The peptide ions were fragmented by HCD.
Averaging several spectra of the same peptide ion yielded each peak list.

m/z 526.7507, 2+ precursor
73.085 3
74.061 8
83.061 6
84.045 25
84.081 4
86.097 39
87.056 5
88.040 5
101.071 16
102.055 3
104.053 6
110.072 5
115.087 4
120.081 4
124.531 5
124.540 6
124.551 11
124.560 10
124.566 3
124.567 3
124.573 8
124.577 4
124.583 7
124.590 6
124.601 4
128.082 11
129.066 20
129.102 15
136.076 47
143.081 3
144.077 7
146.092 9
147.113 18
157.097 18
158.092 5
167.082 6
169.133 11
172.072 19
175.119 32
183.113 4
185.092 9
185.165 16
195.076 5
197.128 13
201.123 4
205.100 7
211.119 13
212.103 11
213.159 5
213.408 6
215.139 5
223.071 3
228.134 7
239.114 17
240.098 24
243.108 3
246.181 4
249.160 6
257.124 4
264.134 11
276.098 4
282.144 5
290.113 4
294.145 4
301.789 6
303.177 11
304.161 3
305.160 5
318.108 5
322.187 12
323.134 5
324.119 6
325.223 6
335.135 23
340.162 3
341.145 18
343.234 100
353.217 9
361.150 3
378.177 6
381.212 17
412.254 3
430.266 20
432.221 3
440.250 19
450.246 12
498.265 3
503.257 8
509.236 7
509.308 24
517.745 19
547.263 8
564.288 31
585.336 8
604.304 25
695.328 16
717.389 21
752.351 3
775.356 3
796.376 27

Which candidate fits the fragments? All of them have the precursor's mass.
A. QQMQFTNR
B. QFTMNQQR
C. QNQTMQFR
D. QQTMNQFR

D, which is QQTMNQFR. Matched b and y fragment ions: 3 for A, 2 for B, 4 for C and 7 for D.

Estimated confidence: secure, 99%
Interpreted peaks:
ion	m/z
y1	175.12
y2	322.19
y3	450.25
y4	564.29
y5	695.33
y6	796.38
b2	257.12
y1-NH3	158.09
y2-NH3	305.16
y4-NH3	547.26
b2-H2O	239.11
b2-NH3	240.10
b3-H2O	340.16
b3-NH3	341.15
a1	101.07
prec-H2O++	517.75
int. QTM	361.15
immonium T	74.06
immonium Q-NH3	84.05
immonium N	87.06
immonium M	104.05
immonium F	120.08